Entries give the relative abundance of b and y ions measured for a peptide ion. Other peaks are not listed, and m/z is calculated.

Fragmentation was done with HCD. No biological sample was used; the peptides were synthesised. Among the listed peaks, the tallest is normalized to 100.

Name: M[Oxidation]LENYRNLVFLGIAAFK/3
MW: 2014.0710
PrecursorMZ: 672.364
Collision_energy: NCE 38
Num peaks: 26
147.113 74 y1
183.113 2 y3^2
261.127 38 b2
294.181 100 y2
365.218 59 y3
390.169 23 b3
412.192 4 b6^2
436.255 71 y4
469.213 47 b7^2
525.755 27 b8^2
549.340 14 y5
575.290 6 b9^2
606.361 82 y6
719.445 42 y7
756.440 6 y13^2
813.462 15 y14^2
823.377 6 b6
861.456 10 b15^2
866.513 70 y8
877.983 22 y15^2
934.525 5 y16^2
937.420 54 b7
965.582 8 y9
1050.504 33 b8
1149.572 30 b9
1296.641 11 b10

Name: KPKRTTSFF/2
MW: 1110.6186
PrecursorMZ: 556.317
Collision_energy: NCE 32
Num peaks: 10
166.086 14 y1
226.155 8 b2
313.155 8 y2
400.243 5 b7^2
473.777 34 b8^2
492.269 25 y8^2
758.383 7 y6
799.478 4 b7
946.547 5 b8
983.531 100 y8

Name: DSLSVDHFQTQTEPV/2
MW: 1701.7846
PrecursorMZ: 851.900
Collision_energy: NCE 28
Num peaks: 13
118.086 2 y1
215.139 100 y2
344.182 2 y3
403.182 2 b4
629.789 1 b11^2
680.312 3 b12^2
754.337 3 b7
901.405 6 b8
1029.464 9 b9
1130.511 5 b10
1258.570 4 b11
1359.618 2 b12
1488.660 11 b13

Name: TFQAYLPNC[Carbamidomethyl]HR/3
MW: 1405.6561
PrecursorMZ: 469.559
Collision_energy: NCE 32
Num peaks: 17
175.119 13 y1
236.608 2 y3^2
249.123 9 b2
312.178 5 y2
342.156 47 y5^2
377.182 5 b3
398.698 8 y6^2
448.219 5 b4
472.209 9 y3
480.229 2 y7^2
515.748 2 y8^2
586.251 13 y4
611.282 7 b5
683.304 100 y5
796.388 15 y6
959.452 13 y7
1030.489 4 y8

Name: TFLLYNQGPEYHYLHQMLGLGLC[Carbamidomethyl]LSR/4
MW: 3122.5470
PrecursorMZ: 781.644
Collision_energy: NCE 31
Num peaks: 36
175.119 4 y1
249.123 100 b2
262.151 3 y2
268.136 1 y4^2
362.207 52 b3
375.235 3 y3
475.292 8 b4
535.266 10 y4
624.334 2 y11^2
648.350 5 y5
692.863 7 y12^2
705.371 26 y6
748.707 4 y19^3
791.393 3 y20^3
813.883 1 b13^2
818.455 7 y7
829.407 12 y21^3
830.937 3 y14^2
870.425 2 b14^2
875.477 33 y8
883.762 19 y22^3
899.466 7 y15^2
921.456 15 y23^3
959.151 7 y24^3
980.998 5 y16^2
988.561 16 y9
1094.046 13 y18^2
1119.601 10 y10
1122.556 30 y19^2
1186.586 2 y20^2
1243.607 7 y21^2
1247.660 7 y11
1325.139 4 y22^2
1326.636 3 b11
1384.719 2 y12
1497.803 1 y13

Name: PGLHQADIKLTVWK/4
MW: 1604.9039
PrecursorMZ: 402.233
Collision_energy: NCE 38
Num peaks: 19
147.113 50 y1
155.081 28 b2
203.116 11 b4^2
267.145 33 b5^2
268.166 8 b3
302.664 9 b6^2
333.192 100 y2
360.177 43 b7^2
387.747 3 y6^2
405.224 34 b4
432.261 19 y3
444.289 3 y7^2
533.308 35 y4
604.320 9 b6
646.392 25 y5
719.347 40 b7
774.487 10 y6
832.431 10 b8
1073.635 2 y9